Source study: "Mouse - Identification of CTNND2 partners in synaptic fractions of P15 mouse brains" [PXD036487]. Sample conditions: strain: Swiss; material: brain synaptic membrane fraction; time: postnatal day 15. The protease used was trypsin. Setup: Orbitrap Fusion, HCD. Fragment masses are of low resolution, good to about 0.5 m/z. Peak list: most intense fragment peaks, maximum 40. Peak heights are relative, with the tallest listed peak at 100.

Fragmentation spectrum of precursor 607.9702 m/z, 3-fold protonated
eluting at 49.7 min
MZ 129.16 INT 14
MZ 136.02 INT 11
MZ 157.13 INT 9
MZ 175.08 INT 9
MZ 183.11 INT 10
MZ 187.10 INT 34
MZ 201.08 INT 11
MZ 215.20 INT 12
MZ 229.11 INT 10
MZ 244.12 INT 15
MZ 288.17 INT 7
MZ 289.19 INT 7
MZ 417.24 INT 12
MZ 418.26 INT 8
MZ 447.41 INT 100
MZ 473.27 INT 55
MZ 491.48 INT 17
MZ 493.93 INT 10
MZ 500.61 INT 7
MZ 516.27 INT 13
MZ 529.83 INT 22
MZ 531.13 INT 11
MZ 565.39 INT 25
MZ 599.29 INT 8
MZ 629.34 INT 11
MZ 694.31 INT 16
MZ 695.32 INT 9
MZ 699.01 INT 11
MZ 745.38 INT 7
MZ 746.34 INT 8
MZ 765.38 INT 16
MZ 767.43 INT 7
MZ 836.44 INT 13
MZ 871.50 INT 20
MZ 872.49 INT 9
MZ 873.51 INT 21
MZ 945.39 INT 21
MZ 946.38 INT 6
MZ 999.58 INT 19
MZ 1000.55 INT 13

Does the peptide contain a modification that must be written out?
The answer is no.

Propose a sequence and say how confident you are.
1. AEKAQDTELAAYLENR	99%

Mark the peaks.
175.08 is y1+ +R; 289.19 is y2+ +N; 694.31 is y5+ +YLE; 765.38 is y6+ +A; 836.44 is y7+ +A; 201.08 is b2+ +AE; 873.51 is b8+; 493.93 is b9++ +L; 767.43 is b14++; 157.13 is y1-H2O+; 183.11 is b2-H2O+; 136.02 is immonium Y; 695.32 is y5+ isotope

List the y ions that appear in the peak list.
y1, y2, y5, y6 and y7.

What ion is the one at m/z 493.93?
m/z: 493.93 | Ion: b9++ | Description: the first 9 residues (AEKAQDTEL), charge 2+